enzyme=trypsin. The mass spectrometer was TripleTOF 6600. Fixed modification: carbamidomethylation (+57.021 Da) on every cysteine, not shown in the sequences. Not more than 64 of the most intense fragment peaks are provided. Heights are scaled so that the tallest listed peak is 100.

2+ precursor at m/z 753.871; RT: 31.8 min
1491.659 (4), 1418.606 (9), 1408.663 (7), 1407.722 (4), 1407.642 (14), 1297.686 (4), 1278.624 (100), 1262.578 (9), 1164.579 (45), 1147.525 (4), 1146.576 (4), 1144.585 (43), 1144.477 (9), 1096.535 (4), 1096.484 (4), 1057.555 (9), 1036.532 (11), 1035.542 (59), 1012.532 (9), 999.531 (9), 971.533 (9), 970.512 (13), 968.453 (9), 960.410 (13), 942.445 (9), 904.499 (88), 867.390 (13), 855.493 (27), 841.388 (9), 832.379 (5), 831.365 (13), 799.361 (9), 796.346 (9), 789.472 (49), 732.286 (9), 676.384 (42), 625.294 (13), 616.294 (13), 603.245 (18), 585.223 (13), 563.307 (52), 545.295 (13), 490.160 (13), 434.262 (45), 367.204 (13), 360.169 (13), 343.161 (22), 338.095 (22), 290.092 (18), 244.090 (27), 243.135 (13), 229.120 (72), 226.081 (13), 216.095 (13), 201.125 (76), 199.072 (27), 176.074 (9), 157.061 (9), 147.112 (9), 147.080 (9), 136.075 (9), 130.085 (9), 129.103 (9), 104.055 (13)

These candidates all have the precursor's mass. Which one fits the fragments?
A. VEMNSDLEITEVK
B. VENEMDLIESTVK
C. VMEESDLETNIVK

B, VENEMDLIESTVK.

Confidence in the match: 0.99
Peak annotations: 1278.624 [y11], 904.499 [y8], 201.125 [a2], 229.120 [b2], 1035.542 [y9], 563.307 [y5], 789.472 [y7], 1164.579 [y10], 434.262 [y4], 676.384 [y6], 343.161 [b3], 603.245 [b5], 104.055 [imm(M)], 243.135 [internal-IE], 490.160 [internal-NEMD], 545.295 [y5-H2O], 585.223 [b5-H2O], 831.365 [b7], 129.103 [y1-H2O], 130.085 [y1-NH3], 147.112 [y1], 1146.576 [y10-H2O]